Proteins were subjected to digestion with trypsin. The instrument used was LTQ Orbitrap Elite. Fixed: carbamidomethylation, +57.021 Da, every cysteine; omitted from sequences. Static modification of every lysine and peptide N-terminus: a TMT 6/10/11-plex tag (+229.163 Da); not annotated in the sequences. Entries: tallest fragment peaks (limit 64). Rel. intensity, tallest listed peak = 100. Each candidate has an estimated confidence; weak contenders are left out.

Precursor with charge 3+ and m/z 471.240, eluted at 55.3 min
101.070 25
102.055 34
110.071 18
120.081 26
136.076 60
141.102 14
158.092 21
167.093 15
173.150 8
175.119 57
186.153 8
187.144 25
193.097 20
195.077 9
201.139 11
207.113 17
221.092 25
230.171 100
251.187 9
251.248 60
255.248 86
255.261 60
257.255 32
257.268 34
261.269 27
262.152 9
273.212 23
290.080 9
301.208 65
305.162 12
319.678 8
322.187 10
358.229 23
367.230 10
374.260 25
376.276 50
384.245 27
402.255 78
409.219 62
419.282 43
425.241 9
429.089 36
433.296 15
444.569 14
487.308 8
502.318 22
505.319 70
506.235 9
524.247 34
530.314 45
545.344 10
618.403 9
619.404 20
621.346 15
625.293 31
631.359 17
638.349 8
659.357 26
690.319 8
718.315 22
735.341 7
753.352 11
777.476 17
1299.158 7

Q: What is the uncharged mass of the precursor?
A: The expression (m/z − 1.00728) × 3 evaluates to 1410.698 Da.

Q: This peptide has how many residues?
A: Residue count: 10.

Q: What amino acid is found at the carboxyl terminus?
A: Arginine, symbol R.

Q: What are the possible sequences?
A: ATQEQTDSFR, 0.99

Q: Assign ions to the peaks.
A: 230.171 = tag ion; 402.255 = b2; 301.208 = b1; 409.219 = y3; 175.119 = y1; 530.314 = b3; 102.055 = imm E; 524.247 = y4; 625.293 = y5; 384.245 = b2-H2O; 120.081 = imm F; 659.357 = b4; 101.070 = imm Q; 374.260 = a2; 273.212 = a1; 502.318 = a3; 158.092 = y1-NH3; 631.359 = a4; 305.162 = y2-NH3; 753.352 = y6; 322.187 = y2; 506.235 = y4-H2O; 735.341 = y6-H2O